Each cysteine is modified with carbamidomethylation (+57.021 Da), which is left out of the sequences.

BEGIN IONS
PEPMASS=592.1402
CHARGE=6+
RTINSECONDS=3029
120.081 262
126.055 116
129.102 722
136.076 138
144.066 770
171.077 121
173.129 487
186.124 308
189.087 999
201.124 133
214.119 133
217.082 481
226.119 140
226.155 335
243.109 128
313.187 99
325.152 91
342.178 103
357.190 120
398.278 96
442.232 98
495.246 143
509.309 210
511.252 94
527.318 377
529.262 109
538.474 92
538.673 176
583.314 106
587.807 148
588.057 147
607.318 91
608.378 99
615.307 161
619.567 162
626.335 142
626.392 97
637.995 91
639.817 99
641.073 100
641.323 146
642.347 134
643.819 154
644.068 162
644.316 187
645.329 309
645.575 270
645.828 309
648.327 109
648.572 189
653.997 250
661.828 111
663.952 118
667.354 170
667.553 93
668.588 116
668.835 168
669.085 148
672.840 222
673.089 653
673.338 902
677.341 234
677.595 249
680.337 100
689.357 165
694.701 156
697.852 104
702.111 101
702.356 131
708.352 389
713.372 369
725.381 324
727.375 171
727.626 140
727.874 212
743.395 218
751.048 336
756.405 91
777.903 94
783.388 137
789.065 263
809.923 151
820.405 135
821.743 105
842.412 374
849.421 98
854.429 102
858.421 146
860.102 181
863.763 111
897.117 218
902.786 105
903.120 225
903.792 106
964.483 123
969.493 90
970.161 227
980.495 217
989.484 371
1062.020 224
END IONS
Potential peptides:
* DTPKSITVQNVNKYGNNSRKSQVFESTRHNV (prob. 90%)
Elemental formula: C150H243N49O51
Error: +1.3 ppm
Intensity explained: 37%
Bond coverage: 14 of 30
Species: Trichoplusia ni
Residues the ladder does not order: D1-T2, P3-K4, V8-Q9, N10-V11, G15-V23, T27-V31
Fragment assignments:
120.081 F immonium
136.076 Y immonium
189.087 a2
214.119 y2-18
217.082 b2
313.187 int. PKS
342.178 int. VQN
357.190 y6^2+
442.232 b4
495.246 y8^2+
511.252 b5-18
527.318 int. PKSIT
529.262 b5
583.314 b11-18^2+
626.335 y5
626.392 int. PKSITV
642.347 b6
643.819 y11-17^2+
644.316 y11-17^2+ iso1
653.997 y17^3+
708.352 y18^3+
713.372 y6
725.381 b7-18
743.395 b7
751.048 y19^3+
789.065 y20^3+
842.412 y7
860.102 y22^3+
969.493 y25^3+
980.495 y17^2+
989.484 y8
1062.020 y18^2+

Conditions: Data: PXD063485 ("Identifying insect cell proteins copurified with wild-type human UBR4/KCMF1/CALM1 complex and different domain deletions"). The biological source of the sample is Trichoplusia ni. Recorded for this sample: strain: High Five cells; material: purified recombinant human UBR4/KCMF1/CALM1 complex with copurified insect proteins; extract: HisTrap affinity and size-exclusion purification. The protease used was Asp-N. Spectra from Orbitrap Exploris 480, fragmentation method HCD.